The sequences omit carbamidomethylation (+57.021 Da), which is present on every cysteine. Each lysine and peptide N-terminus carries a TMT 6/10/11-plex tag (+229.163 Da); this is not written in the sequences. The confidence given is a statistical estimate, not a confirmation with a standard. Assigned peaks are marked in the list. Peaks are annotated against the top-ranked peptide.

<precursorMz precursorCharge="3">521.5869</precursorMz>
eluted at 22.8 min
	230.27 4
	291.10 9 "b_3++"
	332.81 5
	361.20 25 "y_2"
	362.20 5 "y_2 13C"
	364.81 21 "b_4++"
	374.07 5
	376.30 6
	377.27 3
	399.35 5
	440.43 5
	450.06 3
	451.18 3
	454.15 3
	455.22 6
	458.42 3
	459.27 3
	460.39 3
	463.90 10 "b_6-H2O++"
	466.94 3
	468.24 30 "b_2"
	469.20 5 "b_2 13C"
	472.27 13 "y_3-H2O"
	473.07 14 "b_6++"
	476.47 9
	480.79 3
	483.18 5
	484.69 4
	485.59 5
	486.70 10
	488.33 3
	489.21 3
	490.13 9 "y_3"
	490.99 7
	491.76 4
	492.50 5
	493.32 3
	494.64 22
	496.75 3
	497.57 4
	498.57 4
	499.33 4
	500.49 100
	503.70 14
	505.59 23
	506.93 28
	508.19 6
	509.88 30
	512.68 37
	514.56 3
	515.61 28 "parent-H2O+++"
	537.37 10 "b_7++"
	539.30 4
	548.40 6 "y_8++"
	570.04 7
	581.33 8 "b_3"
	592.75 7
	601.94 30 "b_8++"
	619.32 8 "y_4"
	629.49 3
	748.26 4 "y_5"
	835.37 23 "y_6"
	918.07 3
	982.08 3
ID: THLM(+15.99)SEEEWR [0.99]
Mods: oxidation on M4
Formula: C64[13C]4H104N17[15N]O22S
Calculated monoisotopic mass: 1561.7398 Da
Error: -0.6 ppm
Backbone bonds with an ion: 7 of 9
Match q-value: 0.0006
Source protein: Cyclin-dependent kinases regulatory subunit 2 (CKS2, P33552)
Position in protein: 35-44
Measured neutral mass: 1561.739 Da
Order taken from the database: T1-H2, W9-R10

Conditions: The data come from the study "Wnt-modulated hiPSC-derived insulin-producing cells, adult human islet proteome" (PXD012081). Species of origin: Homo sapiens. The study tests whether modulating Wnt signalling (WNT3A, WNT4, WNT5A, WNT5B, WNT5A plus WNT5B, or the tankyrase inhibitor G007-LK) helps hiPSC-derived stage 7 insulin-producing cells mature toward adult human islets. Cells from three hiPSC lines at stages S6, S7 day 7, S7 day 14 and Wnt-modulated S7 cells, together with pooled adult human islets, were compared by TMT 11-plex global proteomics. Each LC-MS run is one basic-pH fraction of a multiplexed pool, so each run holds all conditions. Sample details: run type: fraction series; material: hiPSC-derived pancreatic endocrine cells and adult pancreatic islets (mixed in TMT pool); extract: basic pH reversed-phase peptide fraction. The proteins had been digested by trypsin. The spectra come from Orbitrap Fusion, and fragmentation was by CID. Fragment masses are of low resolution, good to about 0.5 m/z.